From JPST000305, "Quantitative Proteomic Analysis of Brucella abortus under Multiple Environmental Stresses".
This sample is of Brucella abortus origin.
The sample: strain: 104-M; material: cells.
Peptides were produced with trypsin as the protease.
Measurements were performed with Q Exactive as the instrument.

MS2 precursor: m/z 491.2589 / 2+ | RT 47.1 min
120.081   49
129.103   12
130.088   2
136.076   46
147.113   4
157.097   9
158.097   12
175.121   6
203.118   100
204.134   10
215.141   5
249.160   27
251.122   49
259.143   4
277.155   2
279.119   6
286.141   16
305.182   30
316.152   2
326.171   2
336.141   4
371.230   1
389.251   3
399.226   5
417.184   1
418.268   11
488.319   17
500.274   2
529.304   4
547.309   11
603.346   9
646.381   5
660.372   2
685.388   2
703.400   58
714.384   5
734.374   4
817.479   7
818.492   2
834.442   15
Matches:
  FMGVEITGK (prob. 99%)
PTMs: none
Molecular formula: C44H72N10O13S
Monoisotopic mass: 980.5001 Da
Source protein: D-3-phosphoglycerate dehydrogenase (serA-1, Q57BJ5)
Precursor neutral mass: 980.503 Da
Labelled peaks:
703.400 y7+
251.122 a2+
120.081 imm. F
305.182 y3+
286.141 internal GVE
834.442 y8+
129.103 y1-H2O+
547.309 y5+
418.268 y4+
204.134 y2+
157.097 internal GV
279.119 b2+
399.226 internal GVEI
215.141 internal IT
646.381 y6+
336.141 b3+
529.304 y5-H2O+
147.113 y1+
130.088 y1-NH3+
685.388 y7-H2O+
417.184 internal MGVE
Further peaks fit a co-eluting peptide: YLTDVLTR (2+, m/z 490.78): y1+ 175.121, b2+ 277.155, y3+ 389.251, y4+ 488.319, y5+ 603.346, y7+ 817.479